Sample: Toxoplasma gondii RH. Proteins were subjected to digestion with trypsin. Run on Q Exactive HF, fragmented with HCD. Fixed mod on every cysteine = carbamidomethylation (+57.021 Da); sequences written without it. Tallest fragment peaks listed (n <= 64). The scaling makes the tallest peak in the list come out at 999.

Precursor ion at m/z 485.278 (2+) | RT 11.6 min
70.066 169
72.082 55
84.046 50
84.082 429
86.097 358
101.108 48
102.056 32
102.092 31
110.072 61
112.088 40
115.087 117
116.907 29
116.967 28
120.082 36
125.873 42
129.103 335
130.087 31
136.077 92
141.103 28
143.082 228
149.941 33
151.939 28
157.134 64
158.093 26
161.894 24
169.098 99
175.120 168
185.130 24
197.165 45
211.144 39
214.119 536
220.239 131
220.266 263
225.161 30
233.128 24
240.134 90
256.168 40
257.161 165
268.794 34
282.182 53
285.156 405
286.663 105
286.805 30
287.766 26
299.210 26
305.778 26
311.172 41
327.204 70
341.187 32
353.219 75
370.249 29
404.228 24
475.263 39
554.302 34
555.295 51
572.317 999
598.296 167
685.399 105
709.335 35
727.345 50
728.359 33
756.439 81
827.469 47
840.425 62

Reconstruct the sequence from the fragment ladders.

Precursor m/z 485.278, charge 2+, neutral mass 968.541 Da.

y ladder, read from the C-terminal end, beginning with water plus a proton (19.018):
y1 175.120: +156.102 = R
y ion 404.228: +229.108 = a gap that fits Q + T (order open)
y ion 475.263: +71.035 = A
y ion 572.317: +97.054 = P
y ion 685.399: +113.082 = L/I
y ion 756.439: +71.040 = A
y ion 827.469: +71.030 = A
Between the last y ion and the whole peptide (MH+): 142.08 = perhaps A + A

b ladder, read from the N-terminal end, beginning with a proton (1.007):
b2 143.082: +142.075 = perhaps A + A
b3 214.119: +71.037 = A
b4 285.156: +71.037 = A

Reading, N- to C-terminus: {142.075}AALPA{229.108}R (unresolved stretches are given as masses). Leu and Ile weigh the same, so both are written L.

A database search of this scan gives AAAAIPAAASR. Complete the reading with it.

142.075: AA, 142.074 by calculation
229.108: AAS, 229.106 by calculation
The whole peptide comes to 968.540 Da, against 968.541 measured.

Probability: 99%
Assignments: 70.066 imm. P | 86.097 imm. L/I | 112.088 imm. R-NH3 | 115.087 a2 | 141.103 internal PA-CO | 143.082 b2 | 157.134 internal AI-CO | 158.093 y1-NH3 | 169.098 internal PA | 175.120 y1 | 185.130 internal AI | 211.144 internal IP | 214.119 b3 | 240.134 internal PAA | 256.168 internal AAI | 257.161 a4 | 282.182 internal AIP | 285.156 b4 | 286.663 y6 2+ | 311.172 internal PAAA | 327.204 internal AAAI | 353.219 internal AAIP | 404.228 y4 | 475.263 y5 | 554.302 y6-H2O | 555.295 y6-NH3 | 572.317 y6 | 685.399 y7 | 756.439 y8 | 827.469 y9